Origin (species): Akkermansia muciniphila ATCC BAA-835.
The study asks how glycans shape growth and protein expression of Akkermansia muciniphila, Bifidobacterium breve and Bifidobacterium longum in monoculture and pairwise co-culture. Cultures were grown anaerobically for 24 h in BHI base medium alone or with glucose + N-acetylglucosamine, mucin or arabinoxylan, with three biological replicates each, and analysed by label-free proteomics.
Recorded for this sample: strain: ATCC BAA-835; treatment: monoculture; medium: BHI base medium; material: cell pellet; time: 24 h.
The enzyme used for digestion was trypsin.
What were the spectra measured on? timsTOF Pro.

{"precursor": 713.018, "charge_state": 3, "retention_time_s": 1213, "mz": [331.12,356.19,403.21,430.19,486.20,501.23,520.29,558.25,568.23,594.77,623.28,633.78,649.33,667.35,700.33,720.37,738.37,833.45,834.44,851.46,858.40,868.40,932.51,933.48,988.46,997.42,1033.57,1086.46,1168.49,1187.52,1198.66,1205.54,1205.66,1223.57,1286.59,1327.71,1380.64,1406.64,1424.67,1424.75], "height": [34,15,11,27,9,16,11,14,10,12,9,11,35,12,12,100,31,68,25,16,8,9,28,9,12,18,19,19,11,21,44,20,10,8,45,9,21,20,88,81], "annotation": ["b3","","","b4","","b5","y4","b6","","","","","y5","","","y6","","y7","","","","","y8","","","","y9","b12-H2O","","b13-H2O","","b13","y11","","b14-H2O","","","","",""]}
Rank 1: TNDVAGDGTTTATVLAES[Dehydrated]IYR [long shot, 35%]
Precursor neutral mass: 2136.032 Da